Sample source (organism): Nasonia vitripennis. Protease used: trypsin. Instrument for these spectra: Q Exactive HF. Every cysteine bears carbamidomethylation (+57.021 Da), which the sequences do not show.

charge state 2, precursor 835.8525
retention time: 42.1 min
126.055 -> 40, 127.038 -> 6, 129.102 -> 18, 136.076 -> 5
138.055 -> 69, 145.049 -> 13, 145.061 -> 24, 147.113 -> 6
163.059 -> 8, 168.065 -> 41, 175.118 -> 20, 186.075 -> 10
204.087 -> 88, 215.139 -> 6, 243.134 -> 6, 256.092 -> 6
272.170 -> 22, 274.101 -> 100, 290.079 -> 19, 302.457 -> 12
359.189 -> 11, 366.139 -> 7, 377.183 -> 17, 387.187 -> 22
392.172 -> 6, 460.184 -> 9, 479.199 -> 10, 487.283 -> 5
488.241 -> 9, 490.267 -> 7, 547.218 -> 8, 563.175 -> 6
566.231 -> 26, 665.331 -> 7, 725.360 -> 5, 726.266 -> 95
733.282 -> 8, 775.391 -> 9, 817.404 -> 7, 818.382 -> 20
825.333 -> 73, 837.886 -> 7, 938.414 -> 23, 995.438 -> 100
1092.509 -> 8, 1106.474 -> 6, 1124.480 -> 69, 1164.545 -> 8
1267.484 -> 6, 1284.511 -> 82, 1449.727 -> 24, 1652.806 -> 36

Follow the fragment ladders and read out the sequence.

Converting the precursor at m/z 835.8525 (2+) to neutral mass gives 1669.690 Da.

In the y series, reading runs from the C-terminus and begins at water plus a proton (19.018):
y1 175.118: +156.100 = R
y3 392.172: +217.054 = a gap consistent with C(+57.02) + G
y4 479.199: +87.027 = S
y5 566.231: +87.032 = S
y6 726.266: +160.035 = C(+57.02)
y7 825.333: +99.067 = V
y8 938.414: +113.081 = L/I
y9 995.438: +57.024 = G
y10 1124.480: +129.042 = E
y11 1284.511: +160.031 = C(+57.02)
MH+ minus the last y ion: 386.19 = residues not identified by this step

b ions: N-terminus first, starting mass one proton (1.007):
b2 145.061: +144.054 = a gap consistent with G + S
b3 274.101: +129.040 = E
b4 387.187: +113.086 = L/I
b5 547.218: +160.031 = C(+57.02)
b? 733.282: +186.064 = a gap consistent with W, or A + D, or E + G

That gives [gap 144.054]ELCEGLVCSS[gap 217.054]R; these steps do not settle the rest. I and L are not distinguished.

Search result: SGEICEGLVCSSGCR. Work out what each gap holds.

SG accounts for the 144.054 gap (calc. 144.053).
GC[Carbamidomethyl] accounts for the 217.054 gap (calc. 217.052).
The whole peptide comes to 1669.686 Da, against 1669.690 measured.

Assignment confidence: almost certain, 99%
Interpreted peaks: b2 = 145.061, y1 = 175.118, int(EI-CO) = 215.139, int(EI) = 243.134, b3-H2O = 256.092, b3 = 274.101, int(CE) = 290.079, a4 = 359.189, b4 = 387.187, y3 = 392.172, int(GEIC) = 460.184, y4 = 479.199, b5 = 547.218, y5 = 566.231, y6 = 726.266, b7 = 733.282, y7 = 825.333, y8 = 938.414, y9 = 995.438, y10-H2O = 1106.474, y10 = 1124.480, y11-NH3 = 1267.484, y11 = 1284.511